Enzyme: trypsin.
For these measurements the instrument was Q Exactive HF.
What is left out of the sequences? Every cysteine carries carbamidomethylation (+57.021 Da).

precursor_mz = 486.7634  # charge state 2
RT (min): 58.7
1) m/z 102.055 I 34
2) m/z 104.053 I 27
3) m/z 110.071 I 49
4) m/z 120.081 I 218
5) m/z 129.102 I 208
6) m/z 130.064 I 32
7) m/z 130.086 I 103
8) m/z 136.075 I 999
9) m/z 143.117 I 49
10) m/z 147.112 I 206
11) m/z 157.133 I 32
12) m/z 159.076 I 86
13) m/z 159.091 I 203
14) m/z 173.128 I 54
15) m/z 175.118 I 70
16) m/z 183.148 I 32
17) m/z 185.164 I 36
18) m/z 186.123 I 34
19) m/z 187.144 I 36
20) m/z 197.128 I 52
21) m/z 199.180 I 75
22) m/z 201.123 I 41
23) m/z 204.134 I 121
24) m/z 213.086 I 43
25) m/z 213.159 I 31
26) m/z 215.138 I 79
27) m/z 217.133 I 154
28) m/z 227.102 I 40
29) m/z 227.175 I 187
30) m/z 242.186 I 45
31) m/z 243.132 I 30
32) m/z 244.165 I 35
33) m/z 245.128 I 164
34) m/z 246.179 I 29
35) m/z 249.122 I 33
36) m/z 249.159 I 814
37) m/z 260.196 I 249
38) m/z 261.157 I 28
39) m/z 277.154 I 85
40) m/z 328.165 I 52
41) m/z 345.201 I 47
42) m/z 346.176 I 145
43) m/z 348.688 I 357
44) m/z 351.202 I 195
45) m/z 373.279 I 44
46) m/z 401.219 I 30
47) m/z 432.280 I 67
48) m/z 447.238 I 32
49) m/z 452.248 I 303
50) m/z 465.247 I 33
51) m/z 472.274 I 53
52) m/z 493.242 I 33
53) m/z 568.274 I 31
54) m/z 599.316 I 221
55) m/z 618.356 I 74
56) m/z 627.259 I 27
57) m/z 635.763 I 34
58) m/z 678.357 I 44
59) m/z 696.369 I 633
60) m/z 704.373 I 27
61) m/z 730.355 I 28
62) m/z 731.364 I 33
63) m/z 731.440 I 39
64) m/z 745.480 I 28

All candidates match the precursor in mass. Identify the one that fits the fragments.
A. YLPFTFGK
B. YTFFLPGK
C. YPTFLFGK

A: YLPFTFGK. Matched fragment ions of the b and y series: 8 for A, 2 for B and 3 for C.

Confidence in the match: high, 99%
Assigned peaks: imm. F 120.081; y_1-H2O 129.102; y_1-NH3 130.086; imm. Y 136.075; y_1 147.112; y_2-H2O 186.123; y_2 204.134; int. PF-CO 217.133; int. PF 245.128; int. FT 249.122; a_2 249.159; b_2 277.154; int. PFT-H2O 328.165; int. PFT 346.176; y_6²⁺ 348.688; y_3 351.202; y_4 452.248; int. PFTF 493.242; y_5 599.316; y_6-H2O 678.357; y_6 696.369